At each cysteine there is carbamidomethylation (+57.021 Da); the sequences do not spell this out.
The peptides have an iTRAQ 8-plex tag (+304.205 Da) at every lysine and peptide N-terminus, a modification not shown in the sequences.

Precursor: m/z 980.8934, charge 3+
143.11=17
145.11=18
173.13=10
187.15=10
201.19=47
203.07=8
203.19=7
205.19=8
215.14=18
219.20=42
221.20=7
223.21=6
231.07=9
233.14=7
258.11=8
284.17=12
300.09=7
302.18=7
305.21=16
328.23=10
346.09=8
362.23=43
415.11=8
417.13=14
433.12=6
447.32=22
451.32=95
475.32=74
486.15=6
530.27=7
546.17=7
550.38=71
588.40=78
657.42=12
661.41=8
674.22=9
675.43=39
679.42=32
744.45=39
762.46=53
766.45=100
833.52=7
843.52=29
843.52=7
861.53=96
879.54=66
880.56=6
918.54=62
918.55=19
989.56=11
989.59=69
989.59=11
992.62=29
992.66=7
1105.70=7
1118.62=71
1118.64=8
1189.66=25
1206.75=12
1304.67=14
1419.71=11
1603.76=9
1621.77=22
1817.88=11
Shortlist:
1. GILSSVGAEADDDSITLLLSEVK (99%)
Precursor error: +14.3 ppm
Backbone bonds with an ion: 21 of 22
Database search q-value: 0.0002
Order not fixed by the main ion series: D13-S14
Peak identities:
362.23: b1
447.32: a2
451.32: y1
475.32: b2
550.38: y2
588.40: b3
657.42: b4-H2O
661.41: y3-H2O
675.43: b4
679.42: y3
744.45: b5-H2O
762.46: b5
766.45: y4
843.52: b6-H2O
861.53: b6
879.54: y5
918.55: b7
989.59: b8
992.62: y6
1105.70: y7
1118.64: b9
1189.66: b10
1206.75: y8
1304.67: b11
1419.71: b12
1603.76: b14-H2O
1621.77: b14
1817.88: b16-H2O

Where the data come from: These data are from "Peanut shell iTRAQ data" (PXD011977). Sample: Arachis hypogaea. Conditions of this sample: run type: fraction series; material: shell; extract: high-pH reversed-phase peptide fraction; itraq channels: mixed treatment conditions. Proteins were subjected to digestion with trypsin. Instrument: TripleTOF 5600.